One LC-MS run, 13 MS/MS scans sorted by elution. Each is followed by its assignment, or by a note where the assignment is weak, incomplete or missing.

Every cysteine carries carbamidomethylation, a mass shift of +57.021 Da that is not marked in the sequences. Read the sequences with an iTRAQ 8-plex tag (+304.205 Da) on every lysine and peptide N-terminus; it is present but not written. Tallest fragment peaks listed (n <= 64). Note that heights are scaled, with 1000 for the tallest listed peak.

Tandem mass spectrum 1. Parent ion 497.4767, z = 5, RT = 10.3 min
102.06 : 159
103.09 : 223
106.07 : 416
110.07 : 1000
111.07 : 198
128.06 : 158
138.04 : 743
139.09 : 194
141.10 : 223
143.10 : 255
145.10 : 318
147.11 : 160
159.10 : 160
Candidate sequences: not identified
Neutral mass: 2482.347 Da

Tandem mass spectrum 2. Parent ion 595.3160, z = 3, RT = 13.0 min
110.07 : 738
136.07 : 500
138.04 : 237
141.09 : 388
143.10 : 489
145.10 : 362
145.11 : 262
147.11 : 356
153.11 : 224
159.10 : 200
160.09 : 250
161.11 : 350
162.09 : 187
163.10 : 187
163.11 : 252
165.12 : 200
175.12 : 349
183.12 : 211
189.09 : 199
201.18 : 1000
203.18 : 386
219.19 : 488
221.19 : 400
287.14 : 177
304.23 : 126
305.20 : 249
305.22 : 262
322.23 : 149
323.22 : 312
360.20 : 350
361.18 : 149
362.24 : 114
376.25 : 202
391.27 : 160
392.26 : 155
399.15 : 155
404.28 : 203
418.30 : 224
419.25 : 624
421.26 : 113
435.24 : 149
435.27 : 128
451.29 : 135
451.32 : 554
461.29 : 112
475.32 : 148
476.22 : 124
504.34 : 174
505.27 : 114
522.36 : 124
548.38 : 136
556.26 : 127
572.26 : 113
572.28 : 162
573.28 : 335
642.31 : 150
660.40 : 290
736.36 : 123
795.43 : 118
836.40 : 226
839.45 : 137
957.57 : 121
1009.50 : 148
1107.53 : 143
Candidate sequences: unidentified
Neutral mass: 1782.926 Da

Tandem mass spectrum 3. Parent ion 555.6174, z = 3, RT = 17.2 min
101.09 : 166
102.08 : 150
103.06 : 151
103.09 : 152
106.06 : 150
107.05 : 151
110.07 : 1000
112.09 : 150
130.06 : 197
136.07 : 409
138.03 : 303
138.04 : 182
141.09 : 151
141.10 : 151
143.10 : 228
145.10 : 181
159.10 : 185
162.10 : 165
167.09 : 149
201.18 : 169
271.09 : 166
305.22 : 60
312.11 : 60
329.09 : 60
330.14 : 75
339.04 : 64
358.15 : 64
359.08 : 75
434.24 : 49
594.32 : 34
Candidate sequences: no reliable match
Neutral mass: 1663.830 Da

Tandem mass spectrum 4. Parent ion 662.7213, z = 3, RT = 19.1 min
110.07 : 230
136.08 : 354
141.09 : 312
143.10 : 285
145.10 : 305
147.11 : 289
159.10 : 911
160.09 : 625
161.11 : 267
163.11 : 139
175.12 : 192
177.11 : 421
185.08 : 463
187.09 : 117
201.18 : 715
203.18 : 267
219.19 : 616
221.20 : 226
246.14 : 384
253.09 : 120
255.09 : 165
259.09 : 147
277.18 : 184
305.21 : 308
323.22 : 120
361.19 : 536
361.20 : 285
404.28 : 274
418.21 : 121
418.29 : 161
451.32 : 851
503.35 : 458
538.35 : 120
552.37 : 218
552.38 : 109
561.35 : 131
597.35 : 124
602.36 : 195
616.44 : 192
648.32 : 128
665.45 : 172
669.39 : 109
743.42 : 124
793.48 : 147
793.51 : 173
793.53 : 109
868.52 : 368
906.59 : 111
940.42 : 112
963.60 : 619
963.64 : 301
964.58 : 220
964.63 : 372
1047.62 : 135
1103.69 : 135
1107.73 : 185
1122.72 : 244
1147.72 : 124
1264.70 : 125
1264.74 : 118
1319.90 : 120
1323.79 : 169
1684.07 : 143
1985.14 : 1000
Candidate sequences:
* VVIHDPLDAAAEK: 70%
Neutral mass: 1985.142 Da
What each peak is:
110.07 : 230 "imm H"
136.08 : 354 "?"
141.09 : 312 "?"
143.10 : 285 "?"
145.10 : 305 "?"
147.11 : 289 "?"
159.10 : 911 "?"
160.09 : 625 "?"
161.11 : 267 "?"
163.11 : 139 "?"
175.12 : 192 "?"
177.11 : 421 "?"
185.08 : 463 "?"
187.09 : 117 "?"
201.18 : 715 "?"
203.18 : 267 "?"
219.19 : 616 "?"
221.20 : 226 "?"
246.14 : 384 "?"
253.09 : 120 "?"
255.09 : 165 "?"
259.09 : 147 "?"
277.18 : 184 "?"
305.21 : 308 "?"
323.22 : 120 "?"
361.19 : 536 "?"
361.20 : 285 "?"
404.28 : 274 "b1+"
418.21 : 121 "?"
418.29 : 161 "?"
451.32 : 851 "y1+"
503.35 : 458 "b2+"
538.35 : 120 "?"
552.37 : 218 "?"
552.38 : 109 "?"
561.35 : 131 "?"
597.35 : 124 "b8++"
602.36 : 195 "?"
616.44 : 192 "b3+"
648.32 : 128 "?"
665.45 : 172 "?"
669.39 : 109 "?"
743.42 : 124 "?"
793.48 : 147 "y5+"
793.51 : 173 "?"
793.53 : 109 "?"
868.52 : 368 "b5+"
906.59 : 111 "?"
940.42 : 112 "?"
963.60 : 619 "?"
963.64 : 301 "?"
964.58 : 220 "?"
964.63 : 372 "?"
1047.62 : 135 "?"
1103.69 : 135 "?"
1107.73 : 185 "?"
1122.72 : 244 "?"
1147.72 : 124 "?"
1264.70 : 125 "?"
1264.74 : 118 "b9+"
1319.90 : 120 "?"
1323.79 : 169 "?"
1684.07 : 143 "?"
1985.14 : 1000 "?"

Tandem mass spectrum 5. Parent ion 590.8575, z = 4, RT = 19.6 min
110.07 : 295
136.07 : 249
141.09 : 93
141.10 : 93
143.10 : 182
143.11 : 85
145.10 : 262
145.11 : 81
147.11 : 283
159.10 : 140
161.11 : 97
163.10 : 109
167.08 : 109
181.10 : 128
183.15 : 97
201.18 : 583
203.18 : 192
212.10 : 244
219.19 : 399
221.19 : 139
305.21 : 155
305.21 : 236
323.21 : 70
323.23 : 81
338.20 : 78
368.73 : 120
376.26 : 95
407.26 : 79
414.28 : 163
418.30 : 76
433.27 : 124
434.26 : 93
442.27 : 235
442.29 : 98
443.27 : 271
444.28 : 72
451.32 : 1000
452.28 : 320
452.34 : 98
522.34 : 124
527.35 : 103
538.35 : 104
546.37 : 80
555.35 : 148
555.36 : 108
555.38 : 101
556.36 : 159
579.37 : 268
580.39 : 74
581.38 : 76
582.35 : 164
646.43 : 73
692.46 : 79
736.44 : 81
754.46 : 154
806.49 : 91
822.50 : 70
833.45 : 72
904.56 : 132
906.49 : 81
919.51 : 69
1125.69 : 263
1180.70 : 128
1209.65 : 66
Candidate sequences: unidentified
Neutral mass: 2359.401 Da

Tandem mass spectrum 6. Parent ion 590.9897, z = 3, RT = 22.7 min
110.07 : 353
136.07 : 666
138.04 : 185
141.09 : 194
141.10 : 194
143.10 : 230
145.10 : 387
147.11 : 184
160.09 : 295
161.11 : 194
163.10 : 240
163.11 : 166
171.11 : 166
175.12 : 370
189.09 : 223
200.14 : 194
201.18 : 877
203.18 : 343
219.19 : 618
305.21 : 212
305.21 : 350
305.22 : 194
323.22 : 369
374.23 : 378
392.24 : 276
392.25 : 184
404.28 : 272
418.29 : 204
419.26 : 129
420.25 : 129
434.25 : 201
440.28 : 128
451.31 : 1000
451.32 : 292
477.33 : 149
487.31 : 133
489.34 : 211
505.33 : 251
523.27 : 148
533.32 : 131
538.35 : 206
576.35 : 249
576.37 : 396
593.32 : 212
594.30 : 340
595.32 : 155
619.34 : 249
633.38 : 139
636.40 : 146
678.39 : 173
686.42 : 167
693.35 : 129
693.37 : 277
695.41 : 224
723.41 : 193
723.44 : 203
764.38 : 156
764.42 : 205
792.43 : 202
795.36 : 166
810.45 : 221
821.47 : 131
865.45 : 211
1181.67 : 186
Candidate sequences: none found
Neutral mass: 1769.947 Da

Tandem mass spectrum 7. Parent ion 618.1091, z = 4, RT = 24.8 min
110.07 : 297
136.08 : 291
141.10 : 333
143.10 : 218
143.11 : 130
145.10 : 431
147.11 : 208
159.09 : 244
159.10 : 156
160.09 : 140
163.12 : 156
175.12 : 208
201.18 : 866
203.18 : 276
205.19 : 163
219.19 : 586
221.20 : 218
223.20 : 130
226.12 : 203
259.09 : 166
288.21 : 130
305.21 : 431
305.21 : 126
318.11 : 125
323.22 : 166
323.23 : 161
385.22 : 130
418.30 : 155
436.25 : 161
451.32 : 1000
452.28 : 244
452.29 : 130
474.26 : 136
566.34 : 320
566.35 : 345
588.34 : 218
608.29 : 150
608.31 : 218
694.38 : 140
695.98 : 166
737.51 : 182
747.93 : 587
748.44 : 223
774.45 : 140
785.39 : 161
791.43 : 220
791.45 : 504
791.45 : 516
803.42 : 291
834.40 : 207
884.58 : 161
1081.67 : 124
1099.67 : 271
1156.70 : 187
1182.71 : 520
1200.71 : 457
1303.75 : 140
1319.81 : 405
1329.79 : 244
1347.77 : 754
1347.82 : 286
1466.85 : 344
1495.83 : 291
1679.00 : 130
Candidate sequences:
* KFSQTFFLAPQDK: 80%
* KFTQSFFLAPQDK: 15%
Different peptides fit this precursor.
Neutral mass: 2468.407 Da
What each peak is, taking the likeliest candidate:
110.07 : 297 "?"
136.08 : 291 "?"
141.10 : 333 "?"
143.10 : 218 "?"
143.11 : 130 "?"
145.10 : 431 "?"
147.11 : 208 "?"
159.09 : 244 "?"
159.10 : 156 "?"
160.09 : 140 "?"
163.12 : 156 "?"
175.12 : 208 "?"
201.18 : 866 "?"
203.18 : 276 "?"
205.19 : 163 "?"
219.19 : 586 "?"
221.20 : 218 "?"
223.20 : 130 "?"
226.12 : 203 "?"
259.09 : 166 "?"
288.21 : 130 "?"
305.21 : 431 "intact tag"
305.21 : 126 "?"
318.11 : 125 "?"
323.22 : 166 "?"
323.23 : 161 "?"
385.22 : 130 "?"
418.30 : 155 "?"
436.25 : 161 "?"
451.32 : 1000 "y1+"
452.28 : 244 "?"
452.29 : 130 "?"
474.26 : 136 "?"
566.34 : 320 "y2+"
566.35 : 345 "?"
588.34 : 218 "?"
608.29 : 150 "?"
608.31 : 218 "?"
694.38 : 140 "?"
695.98 : 166 "?"
737.51 : 182 "b1+"
747.93 : 587 "b7++"
748.44 : 223 "?"
774.45 : 140 "?"
785.39 : 161 "?"
791.43 : 220 "?"
791.45 : 504 "?"
791.45 : 516 "y4+"
803.42 : 291 "?"
834.40 : 207 "?"
884.58 : 161 "b2+"
1081.67 : 124 "b4-H2O+"
1099.67 : 271 "b4+"
1156.70 : 187 "?"
1182.71 : 520 "b5-H2O+"
1200.71 : 457 "b5+"
1303.75 : 140 "?"
1319.81 : 405 "?"
1329.79 : 244 "b6-H2O+"
1347.77 : 754 "b6+"
1347.82 : 286 "?"
1466.85 : 344 "?"
1495.83 : 291 "?"
1679.00 : 130 "?"

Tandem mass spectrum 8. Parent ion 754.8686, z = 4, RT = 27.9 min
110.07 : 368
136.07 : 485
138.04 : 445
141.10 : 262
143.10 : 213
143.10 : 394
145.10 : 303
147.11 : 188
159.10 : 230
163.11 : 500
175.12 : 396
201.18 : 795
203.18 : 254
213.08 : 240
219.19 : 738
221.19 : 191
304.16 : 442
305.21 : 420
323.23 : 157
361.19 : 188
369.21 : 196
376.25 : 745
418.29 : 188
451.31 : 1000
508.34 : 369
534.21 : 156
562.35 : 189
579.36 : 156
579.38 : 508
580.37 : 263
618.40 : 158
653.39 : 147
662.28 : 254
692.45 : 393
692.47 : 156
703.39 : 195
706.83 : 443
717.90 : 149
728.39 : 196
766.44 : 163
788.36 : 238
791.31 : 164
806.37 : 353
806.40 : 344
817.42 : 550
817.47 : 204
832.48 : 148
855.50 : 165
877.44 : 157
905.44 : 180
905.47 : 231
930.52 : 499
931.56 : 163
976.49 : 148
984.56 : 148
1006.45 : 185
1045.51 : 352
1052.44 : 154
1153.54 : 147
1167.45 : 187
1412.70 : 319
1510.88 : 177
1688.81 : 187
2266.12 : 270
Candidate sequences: unassigned
Neutral mass: 3015.445 Da

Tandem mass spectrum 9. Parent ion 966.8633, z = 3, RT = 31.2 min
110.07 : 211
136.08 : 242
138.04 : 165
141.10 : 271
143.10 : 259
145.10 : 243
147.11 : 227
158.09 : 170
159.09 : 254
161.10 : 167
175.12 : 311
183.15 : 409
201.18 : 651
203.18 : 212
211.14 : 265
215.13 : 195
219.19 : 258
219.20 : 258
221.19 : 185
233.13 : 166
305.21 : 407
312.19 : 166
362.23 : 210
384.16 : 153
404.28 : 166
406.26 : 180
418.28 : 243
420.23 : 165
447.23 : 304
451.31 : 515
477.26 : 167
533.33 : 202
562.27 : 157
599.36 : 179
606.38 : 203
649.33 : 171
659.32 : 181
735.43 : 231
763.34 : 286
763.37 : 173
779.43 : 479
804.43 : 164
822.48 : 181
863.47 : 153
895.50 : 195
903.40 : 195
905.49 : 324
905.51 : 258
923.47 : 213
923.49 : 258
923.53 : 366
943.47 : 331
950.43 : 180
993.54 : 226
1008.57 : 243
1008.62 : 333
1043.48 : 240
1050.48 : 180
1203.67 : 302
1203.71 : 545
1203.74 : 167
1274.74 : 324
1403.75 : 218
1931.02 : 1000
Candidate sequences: unassigned
Neutral mass: 2897.568 Da

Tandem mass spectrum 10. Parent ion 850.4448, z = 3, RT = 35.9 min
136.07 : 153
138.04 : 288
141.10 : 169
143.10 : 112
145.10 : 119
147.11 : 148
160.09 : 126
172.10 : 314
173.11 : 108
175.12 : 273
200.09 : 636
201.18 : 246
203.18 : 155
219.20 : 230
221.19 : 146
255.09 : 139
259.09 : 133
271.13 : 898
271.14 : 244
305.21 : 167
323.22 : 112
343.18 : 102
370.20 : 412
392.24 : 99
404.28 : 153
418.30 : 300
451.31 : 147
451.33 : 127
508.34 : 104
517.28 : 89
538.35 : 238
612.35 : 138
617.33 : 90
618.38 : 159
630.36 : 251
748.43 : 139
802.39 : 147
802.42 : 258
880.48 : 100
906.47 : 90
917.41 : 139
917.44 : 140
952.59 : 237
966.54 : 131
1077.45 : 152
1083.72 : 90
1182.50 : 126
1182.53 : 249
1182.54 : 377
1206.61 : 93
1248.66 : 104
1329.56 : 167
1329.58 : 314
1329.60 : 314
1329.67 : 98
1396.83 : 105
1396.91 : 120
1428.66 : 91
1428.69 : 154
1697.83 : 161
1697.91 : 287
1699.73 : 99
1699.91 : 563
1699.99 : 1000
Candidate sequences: none found
Neutral mass: 2548.313 Da

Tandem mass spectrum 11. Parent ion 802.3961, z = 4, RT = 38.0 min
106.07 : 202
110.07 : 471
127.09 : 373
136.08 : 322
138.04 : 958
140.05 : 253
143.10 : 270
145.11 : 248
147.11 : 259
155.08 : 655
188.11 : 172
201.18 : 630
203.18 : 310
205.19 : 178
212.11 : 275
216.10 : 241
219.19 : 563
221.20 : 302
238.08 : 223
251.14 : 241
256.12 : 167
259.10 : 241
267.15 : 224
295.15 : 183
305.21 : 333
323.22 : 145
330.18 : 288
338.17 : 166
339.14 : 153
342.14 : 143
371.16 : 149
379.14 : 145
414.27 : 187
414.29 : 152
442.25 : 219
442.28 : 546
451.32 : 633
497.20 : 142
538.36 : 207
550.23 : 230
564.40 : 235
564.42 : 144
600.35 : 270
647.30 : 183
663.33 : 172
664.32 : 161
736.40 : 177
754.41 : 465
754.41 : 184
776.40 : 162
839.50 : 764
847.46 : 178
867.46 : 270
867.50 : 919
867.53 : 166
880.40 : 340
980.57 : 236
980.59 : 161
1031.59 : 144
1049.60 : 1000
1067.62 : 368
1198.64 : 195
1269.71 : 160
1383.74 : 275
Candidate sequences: no peptide assigned
Neutral mass: 3205.555 Da

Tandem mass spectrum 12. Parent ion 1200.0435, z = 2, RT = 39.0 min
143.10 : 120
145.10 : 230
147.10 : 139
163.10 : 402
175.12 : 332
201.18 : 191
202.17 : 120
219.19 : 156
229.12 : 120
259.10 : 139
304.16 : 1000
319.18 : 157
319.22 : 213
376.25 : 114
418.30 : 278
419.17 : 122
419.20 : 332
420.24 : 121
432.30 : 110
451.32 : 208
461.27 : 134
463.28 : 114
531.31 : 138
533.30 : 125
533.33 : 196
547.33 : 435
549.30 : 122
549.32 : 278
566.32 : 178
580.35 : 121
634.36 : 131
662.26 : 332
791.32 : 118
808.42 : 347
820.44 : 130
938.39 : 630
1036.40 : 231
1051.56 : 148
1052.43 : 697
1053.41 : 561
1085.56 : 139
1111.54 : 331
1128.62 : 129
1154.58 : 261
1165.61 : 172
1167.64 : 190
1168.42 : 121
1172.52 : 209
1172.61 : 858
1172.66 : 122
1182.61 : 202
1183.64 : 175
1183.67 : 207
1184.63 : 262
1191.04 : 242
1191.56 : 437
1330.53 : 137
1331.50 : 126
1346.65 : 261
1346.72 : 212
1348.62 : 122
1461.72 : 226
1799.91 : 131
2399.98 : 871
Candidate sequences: unknown
Neutral mass: 2398.072 Da

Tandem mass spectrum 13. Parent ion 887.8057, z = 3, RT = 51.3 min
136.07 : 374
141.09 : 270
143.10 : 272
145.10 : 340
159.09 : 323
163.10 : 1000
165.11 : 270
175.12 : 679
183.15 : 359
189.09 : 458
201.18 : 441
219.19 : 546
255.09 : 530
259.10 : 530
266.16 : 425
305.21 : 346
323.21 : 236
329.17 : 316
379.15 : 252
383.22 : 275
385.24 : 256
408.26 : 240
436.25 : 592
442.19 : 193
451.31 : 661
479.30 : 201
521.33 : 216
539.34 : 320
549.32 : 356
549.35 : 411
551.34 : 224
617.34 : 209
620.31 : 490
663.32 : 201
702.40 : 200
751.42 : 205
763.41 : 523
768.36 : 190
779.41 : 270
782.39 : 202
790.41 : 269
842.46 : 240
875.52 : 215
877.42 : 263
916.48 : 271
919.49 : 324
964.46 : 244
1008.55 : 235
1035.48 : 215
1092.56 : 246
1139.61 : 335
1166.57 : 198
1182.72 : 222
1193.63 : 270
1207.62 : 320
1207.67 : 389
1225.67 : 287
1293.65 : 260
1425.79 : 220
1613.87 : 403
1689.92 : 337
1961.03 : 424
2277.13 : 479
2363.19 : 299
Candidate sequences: no peptide assigned
Neutral mass: 2660.395 Da

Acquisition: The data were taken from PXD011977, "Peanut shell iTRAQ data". Source organism: Arachis hypogaea. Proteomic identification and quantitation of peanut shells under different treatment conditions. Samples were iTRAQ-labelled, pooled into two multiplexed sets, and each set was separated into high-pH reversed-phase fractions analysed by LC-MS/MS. Sample conditions: run type: fraction series; material: shell; extract: high-pH reversed-phase peptide fraction; itraq channels: mixed treatment conditions. The enzyme used for digestion was trypsin. For these measurements the instrument was TripleTOF 5600.